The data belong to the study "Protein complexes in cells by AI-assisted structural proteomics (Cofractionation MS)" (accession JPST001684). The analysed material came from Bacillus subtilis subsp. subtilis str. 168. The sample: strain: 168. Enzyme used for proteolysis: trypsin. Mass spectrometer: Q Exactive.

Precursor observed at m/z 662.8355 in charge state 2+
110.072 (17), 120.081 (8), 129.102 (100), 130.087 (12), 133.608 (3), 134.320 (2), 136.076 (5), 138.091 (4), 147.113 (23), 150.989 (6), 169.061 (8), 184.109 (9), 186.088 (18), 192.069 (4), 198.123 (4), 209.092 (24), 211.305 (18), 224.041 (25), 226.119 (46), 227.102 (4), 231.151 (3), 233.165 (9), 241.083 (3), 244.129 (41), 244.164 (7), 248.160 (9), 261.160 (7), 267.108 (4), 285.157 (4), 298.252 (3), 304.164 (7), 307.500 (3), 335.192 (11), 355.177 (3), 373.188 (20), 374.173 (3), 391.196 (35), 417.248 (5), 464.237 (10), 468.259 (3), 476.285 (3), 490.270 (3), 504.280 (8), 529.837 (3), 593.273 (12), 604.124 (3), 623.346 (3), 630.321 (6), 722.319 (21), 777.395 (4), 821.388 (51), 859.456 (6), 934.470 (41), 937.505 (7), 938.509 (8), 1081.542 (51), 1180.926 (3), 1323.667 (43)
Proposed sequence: DKFIVEEESTK, probability 0.99
PTMs: none; Molecular formula: C58H93N13O22; Theoretical neutral mass: 1323.6558 Da; Species: Bacillus subtilis; Precursor neutral mass: 1323.656 Da
Assigned peaks:
120.08  immonium F
129.10  y1-H2O+
130.09  y1-NH3+
147.11  y1+
226.12  b2-H2O+
227.10  b2-NH3+
233.17  FI-CO internal
244.13  b2+
248.16  y2+
261.16  FI internal
335.19  y3+
373.19  b3-H2O+
374.17  b3-NH3+
391.20  b3+
464.24  y4+
476.29  a4+
504.28  b4+
593.27  y5+
722.32  y6+
821.39  y7+
934.47  y8+
1081.54  y9+